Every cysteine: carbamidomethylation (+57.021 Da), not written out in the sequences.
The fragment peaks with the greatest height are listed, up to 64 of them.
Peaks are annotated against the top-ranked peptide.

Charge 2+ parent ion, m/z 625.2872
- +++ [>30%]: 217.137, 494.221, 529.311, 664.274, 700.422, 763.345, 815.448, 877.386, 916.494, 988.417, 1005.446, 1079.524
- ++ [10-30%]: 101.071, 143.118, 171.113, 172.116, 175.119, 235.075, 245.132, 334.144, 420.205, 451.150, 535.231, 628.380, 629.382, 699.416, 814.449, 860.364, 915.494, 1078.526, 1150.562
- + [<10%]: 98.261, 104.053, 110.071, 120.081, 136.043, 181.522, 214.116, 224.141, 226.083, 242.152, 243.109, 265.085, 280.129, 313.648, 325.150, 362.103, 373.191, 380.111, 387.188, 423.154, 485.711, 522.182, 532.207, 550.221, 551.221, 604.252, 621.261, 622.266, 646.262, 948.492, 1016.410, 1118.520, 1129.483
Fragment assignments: 101.071 immonium Q | 104.053 immonium M | 175.119 y1 | 217.137 a2 | 242.152 internal-LQ | 243.109 internal-QN | 245.132 b2 | 373.191 b3 | 420.205 y3 | 494.221 y8-H2O++ | 535.231 y4 | 646.262 y5-H2O | 664.274 y5 | 763.345 y6 | 860.364 y7-NH3 | 877.386 y7 | 988.417 y8-NH3 | 1005.446 y8 | 1118.520 y9
Candidates: {"MLQNVEDNMR": 0.99}
Molecular formula: C49H84N16O18S2
Theoretical neutral mass: 1248.5591 Da
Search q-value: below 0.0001
Species: Toxoplasma gondii
Precursor neutral mass: 1248.560 Da
Order taken from the database: N8-M9

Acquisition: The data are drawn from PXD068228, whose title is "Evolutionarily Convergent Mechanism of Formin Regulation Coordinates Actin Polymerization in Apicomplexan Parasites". The origin of the sample is Toxoplasma gondii ME49. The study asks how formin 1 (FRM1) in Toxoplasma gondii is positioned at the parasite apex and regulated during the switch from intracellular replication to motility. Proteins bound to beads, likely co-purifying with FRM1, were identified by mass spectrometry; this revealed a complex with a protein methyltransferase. Experimental condition: strain: ME49; extract: in-gel tryptic digest. The protein sample was treated with trypsin for digestion. Note that the instrument was Orbitrap Eclipse.